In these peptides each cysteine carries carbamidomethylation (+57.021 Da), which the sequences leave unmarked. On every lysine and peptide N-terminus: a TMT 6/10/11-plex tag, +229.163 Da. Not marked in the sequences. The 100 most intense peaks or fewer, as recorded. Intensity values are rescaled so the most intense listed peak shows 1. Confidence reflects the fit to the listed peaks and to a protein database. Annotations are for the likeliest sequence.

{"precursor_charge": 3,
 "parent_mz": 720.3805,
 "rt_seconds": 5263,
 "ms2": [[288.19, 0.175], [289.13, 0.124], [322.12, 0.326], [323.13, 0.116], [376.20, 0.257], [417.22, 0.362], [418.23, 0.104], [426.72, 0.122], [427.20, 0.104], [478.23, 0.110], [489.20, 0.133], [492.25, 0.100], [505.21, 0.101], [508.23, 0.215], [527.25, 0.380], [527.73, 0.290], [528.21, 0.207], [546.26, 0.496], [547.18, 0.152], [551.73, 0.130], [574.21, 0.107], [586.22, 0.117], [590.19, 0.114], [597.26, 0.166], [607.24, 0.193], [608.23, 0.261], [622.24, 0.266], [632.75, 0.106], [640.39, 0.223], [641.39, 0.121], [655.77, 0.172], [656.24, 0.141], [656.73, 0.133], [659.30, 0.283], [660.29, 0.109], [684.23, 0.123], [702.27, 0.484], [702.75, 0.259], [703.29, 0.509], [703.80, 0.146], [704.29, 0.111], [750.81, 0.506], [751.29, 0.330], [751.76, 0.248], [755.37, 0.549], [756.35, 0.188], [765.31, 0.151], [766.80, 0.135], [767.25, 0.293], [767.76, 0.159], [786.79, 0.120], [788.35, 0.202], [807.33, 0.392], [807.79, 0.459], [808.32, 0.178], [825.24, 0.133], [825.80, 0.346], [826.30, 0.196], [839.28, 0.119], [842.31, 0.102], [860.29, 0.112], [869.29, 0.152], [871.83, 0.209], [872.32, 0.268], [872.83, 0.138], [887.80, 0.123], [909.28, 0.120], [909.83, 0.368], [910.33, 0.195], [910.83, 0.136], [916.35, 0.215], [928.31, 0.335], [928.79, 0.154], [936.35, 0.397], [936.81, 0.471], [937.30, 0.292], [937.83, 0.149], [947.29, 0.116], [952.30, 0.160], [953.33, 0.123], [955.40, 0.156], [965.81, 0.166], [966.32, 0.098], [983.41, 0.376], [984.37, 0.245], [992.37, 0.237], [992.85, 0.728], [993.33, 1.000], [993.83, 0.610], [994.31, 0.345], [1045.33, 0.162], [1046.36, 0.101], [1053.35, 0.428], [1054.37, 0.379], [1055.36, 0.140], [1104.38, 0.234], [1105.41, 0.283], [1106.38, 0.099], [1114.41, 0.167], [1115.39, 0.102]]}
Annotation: 288.19 (y2), 417.22 (y3), 546.26 (y4), 659.30 (y5), 788.35 (y6), 916.35 (y7), 1045.33 (y8), 703.29 (y11++), 527.25 (b3), 640.39 (b4), 755.37 (b5), 983.41 (b7), 1114.41 (b8), 750.81 (b11++), 807.33 (b12++), 871.83 (b13++), 936.81 (b14++), 993.33 (b15++), 622.24 (b9++ or b4-H2O), 418.23 (y3 isotope), 547.18 (y4 isotope), 641.39 (b4 isotope), 660.29 (y5 isotope), 756.35 (b5 isotope), 984.37 (b7 isotope), 1046.36 (y8 isotope), 1115.39 (b8 isotope)
Candidate: LLALDPMMEQEIEEIR
Chance of being right: 99%
Other possibilities: nothing close
Modified residues: only the fixed ones
Molecular formula: C91[13C]4H160N21[15N]O30S2
Calculated mass: 2158.1217 Da
Backbone bonds with an ion: 12 of 15
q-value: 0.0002
Observed mass: 2158.120 Da
Stretches of unproven order: L1-A3, P6-M7

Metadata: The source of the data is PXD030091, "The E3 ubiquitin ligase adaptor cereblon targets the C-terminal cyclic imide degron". Species listed for the study: Homo sapiens and Bos taurus. Sample conditions: strain: MM.1S; material: cells. Protease used: trypsin. Mass spectrometer: Orbitrap Fusion Lumos. Fragmentation method: CID. Fragments were measured at unit resolution, so match them within 0.5 m/z.